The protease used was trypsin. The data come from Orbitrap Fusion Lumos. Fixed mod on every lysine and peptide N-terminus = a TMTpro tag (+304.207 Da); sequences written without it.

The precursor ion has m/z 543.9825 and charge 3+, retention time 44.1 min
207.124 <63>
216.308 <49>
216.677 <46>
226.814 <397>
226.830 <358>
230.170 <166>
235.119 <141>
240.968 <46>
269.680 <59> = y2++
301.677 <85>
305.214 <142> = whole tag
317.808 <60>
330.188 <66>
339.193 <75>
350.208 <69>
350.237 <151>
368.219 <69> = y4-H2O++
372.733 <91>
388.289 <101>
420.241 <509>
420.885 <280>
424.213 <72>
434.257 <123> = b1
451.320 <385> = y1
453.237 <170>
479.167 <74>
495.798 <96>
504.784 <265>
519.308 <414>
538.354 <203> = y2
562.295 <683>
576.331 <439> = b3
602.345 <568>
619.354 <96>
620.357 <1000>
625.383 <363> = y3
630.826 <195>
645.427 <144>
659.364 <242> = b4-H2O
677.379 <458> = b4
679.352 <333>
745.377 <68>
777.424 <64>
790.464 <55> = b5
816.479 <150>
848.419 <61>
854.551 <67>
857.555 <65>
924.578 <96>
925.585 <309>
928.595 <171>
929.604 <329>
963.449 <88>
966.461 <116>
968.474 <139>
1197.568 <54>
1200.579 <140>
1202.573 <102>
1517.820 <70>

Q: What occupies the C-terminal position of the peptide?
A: The residue is lysine (K).

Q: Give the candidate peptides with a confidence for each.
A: Q(deam)AATLSQSSK, 99%

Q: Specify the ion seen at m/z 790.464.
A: For m/z 790.464, the assignment is b5: the first 5 residues (QAATL), charge 1+.

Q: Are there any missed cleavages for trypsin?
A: None.

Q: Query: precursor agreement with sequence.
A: +1.6 ppm, based on a calculated m/z of 543.9816.